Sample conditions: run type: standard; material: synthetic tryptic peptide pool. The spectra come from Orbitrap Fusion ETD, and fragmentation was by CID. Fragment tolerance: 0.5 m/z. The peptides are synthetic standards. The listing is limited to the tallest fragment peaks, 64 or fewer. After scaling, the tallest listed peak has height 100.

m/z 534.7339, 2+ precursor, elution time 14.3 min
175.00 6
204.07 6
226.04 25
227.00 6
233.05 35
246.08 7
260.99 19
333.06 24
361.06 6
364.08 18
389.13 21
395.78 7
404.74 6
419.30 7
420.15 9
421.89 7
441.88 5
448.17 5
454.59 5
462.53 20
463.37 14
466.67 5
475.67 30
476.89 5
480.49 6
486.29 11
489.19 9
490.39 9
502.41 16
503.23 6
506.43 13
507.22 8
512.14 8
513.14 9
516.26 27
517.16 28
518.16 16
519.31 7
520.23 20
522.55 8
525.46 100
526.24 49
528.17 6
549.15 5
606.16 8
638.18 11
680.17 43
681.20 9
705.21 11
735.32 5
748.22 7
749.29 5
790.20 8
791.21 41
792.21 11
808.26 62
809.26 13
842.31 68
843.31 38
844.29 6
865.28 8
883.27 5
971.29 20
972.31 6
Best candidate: PYQC(cam)GVC(cam)GK (confidence 99%)
Precursor mass error: +0.4 ppm; Share of listed intensity explained: 46%; Cleavages seen: 7 of 8; Precursor neutral mass: 1067.453 Da
Interpreted peaks:
mz,ion
204.07,y2
233.05,a2
260.99,b2
361.06,a3
364.08,y3
389.13,b3
404.74,y7^2+
486.29,y8^2+
520.23,y5
525.46,p-18^2+
549.15,b4
606.16,b5
680.17,y6
681.20,y6 M+1
705.21,b6
791.21,y7-17
792.21,y7-17 M+1
808.26,y7
809.26,y7 M+1
865.28,b7
971.29,y8
972.31,y8 M+1